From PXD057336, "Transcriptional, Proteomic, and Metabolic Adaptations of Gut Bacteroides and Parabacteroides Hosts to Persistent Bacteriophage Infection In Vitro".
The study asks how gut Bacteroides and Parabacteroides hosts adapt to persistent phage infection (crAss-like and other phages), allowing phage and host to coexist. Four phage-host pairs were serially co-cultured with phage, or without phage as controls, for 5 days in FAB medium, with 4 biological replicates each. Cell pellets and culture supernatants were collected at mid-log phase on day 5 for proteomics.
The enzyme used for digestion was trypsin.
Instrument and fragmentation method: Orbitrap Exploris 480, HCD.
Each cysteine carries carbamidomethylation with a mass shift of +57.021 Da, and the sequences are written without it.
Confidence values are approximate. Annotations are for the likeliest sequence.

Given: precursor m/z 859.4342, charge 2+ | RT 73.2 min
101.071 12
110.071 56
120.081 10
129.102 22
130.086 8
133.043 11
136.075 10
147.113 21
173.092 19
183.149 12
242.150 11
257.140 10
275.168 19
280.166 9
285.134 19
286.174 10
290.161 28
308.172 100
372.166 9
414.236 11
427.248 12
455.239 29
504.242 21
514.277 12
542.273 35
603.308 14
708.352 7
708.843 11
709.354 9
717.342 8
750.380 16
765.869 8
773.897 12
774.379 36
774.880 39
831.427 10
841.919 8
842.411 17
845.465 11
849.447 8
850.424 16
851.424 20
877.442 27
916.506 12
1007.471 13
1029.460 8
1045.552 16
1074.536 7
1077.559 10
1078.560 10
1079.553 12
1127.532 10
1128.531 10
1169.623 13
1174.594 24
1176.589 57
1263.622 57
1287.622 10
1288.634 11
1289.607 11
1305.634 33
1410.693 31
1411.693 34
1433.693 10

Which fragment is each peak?
147.113 y1; 275.168 y3; 504.242 y5; 603.308 y6; 750.380 y7; 849.447 y8; 1176.589 y11; 1263.622 y12; 1410.693 y13; 774.379 y14^2+; 308.172 b3; 455.239 b4; 542.273 b5; 129.102 y1-H2O; 130.086 y1-NH3; 765.869 y14-NH3^2+; 290.161 b3-H2O; 427.248 a4; 514.277 a5; 850.424 parent-H2O^2+; 257.140 int HF-CO; 285.134 int HF; 372.166 int HFS; 110.071 imm H; 120.081 imm F; 774.880 y14^2+ isotope; 1411.693 y13 isotope

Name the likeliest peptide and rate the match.
GIHFSPTEVFVNDGAK, 95%

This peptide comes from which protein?
LL-diaminopimelate aminotransferase (dapL, A0A3E4L0M9, Bacteroides intestinalis), residues 94 to 109.